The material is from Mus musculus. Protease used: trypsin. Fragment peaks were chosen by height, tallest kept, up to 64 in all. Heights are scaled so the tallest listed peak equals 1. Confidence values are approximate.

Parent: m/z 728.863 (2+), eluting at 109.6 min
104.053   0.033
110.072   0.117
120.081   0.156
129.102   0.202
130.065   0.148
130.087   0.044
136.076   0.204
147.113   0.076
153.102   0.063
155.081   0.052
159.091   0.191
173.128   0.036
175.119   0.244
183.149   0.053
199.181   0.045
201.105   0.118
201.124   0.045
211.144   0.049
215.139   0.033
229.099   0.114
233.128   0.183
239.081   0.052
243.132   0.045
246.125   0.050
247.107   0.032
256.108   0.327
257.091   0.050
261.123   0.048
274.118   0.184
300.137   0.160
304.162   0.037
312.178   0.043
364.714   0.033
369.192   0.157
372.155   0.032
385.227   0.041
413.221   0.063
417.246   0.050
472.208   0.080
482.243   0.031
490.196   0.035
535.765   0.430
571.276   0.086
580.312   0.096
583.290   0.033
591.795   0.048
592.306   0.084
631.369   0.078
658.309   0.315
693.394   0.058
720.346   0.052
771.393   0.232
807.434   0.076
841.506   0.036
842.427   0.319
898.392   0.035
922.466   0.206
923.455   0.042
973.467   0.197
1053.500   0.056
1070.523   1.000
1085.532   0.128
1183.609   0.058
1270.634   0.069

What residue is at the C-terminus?
The residue is arginine (R).

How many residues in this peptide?
Its length is 12 residues.

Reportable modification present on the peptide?
Yes. What should be reported: carbamidomethylation on C10.

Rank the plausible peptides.
WSLPMALSVC(cam)HR
Confidence in the match: 99%

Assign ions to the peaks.
immonium M at 104.053 | immonium H at 110.072 | immonium W at 159.091 | internal SL-CO at 173.128 | y1 at 175.119 | internal LP-CO at 183.149 | internal PM-CO at 201.105 | internal SL at 201.124 | internal LP at 211.144 | internal PM at 229.099 | a2 at 246.125 | b2-H2O at 256.108 | b2 at 274.118 | internal PMA at 300.137 | y2 at 312.178 | b3-H2O at 369.192 | internal LPMA at 413.221 | y3 at 472.208 | y9²⁺ at 535.765 | y4 at 571.276 | y10²⁺ at 592.306 | y5 at 658.309 | precursor-NH3²⁺ at 720.346 | y6 at 771.393 | y7 at 842.427 | y8 at 973.467 | y9-NH3 at 1053.500 | y9 at 1070.523 | y10 at 1183.609 | y11 at 1270.634